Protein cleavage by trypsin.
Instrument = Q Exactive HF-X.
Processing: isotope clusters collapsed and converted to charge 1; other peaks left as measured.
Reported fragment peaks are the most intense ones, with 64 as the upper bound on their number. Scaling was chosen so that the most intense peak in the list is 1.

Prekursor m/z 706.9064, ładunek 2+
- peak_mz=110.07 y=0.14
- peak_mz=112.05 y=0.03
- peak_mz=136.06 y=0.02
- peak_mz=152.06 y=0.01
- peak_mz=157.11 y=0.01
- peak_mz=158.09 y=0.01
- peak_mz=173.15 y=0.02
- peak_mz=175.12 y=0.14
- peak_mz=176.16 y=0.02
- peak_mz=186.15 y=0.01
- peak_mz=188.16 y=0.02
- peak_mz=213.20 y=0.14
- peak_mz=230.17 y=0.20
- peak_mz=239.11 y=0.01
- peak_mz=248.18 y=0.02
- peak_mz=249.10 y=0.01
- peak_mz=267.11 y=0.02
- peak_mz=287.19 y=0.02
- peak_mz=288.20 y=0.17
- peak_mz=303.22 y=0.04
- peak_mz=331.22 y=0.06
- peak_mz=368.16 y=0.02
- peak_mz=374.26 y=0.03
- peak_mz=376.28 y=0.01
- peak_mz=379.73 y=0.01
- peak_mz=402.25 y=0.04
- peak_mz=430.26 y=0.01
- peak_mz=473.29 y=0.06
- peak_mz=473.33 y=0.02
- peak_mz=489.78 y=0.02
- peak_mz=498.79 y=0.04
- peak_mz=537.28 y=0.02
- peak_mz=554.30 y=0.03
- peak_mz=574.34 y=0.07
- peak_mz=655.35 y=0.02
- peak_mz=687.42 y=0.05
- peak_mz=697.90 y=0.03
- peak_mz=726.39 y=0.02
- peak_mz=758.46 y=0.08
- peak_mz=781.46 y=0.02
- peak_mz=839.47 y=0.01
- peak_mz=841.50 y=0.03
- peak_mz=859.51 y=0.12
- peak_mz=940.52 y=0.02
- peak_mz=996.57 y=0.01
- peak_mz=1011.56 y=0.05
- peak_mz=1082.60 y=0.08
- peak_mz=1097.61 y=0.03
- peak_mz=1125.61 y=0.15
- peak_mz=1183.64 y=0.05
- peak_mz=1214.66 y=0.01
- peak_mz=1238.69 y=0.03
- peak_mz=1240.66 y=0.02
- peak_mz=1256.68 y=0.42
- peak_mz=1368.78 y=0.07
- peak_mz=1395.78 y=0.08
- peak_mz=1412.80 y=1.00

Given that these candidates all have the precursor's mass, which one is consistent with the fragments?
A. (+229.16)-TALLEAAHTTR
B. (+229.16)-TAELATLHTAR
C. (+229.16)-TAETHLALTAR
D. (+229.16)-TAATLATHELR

D.

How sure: confident, 99%
Ion assignments: Imm-H 110.07, y1-H2O 157.11, y1-NH3 158.09, y1 175.12, intact tag 230.17, int(TH) 239.11, int(HE-H2O) 249.10, int(HE) 267.11, y2 288.20, a1 303.22, b1 331.22, int(THE) 368.16, a2 374.26, b2 402.25, b3 473.29, b8-H2O 2+ 489.78, b8 2+ 498.79, y4-NH3 537.28, y4 554.30, b4 574.34, y5 655.35, b5 687.42, parent-H2O 2+ 697.90, y6 726.39, b6 758.46, y7 839.47, b7-H2O 841.50, b7 859.51, y8 940.52, b8 996.57, y9 1011.56, y10 1082.60, a9 1097.61, b9 1125.61, b10 1238.69, parent 1412.80